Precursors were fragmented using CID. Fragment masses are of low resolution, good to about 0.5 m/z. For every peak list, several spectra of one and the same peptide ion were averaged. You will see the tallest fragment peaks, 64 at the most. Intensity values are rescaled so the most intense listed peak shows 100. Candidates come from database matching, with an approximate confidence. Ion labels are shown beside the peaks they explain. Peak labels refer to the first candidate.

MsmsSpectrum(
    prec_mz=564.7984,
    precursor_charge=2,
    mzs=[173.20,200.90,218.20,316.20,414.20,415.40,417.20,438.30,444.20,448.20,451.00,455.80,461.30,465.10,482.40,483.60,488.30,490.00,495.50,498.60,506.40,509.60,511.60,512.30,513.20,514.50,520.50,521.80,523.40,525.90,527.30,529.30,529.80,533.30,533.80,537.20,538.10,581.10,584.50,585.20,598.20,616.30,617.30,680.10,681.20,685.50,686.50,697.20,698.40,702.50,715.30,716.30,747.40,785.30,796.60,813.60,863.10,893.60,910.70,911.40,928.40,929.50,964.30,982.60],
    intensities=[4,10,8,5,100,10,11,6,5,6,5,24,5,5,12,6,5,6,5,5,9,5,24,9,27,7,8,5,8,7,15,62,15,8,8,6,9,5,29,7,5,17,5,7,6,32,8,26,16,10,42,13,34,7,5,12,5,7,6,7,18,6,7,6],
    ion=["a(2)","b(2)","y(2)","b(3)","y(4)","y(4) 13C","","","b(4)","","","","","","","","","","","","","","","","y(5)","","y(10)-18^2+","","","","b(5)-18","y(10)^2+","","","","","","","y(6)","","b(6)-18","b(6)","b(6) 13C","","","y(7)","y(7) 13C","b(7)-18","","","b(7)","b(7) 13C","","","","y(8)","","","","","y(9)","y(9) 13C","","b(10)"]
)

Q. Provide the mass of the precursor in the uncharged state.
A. Mass (neutral) 1127.582 Da, computed as (m/z − 1.00728) × 2.

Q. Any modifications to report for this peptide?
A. Nope.

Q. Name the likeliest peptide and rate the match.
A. AEDQTAVPVAK - 99%

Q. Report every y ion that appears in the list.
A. y2, y4, y5, y6, y7, y8, y9 and y10.

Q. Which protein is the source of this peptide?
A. Replication factor A protein 1 (ssb1, Q92372), residues 284 to 294.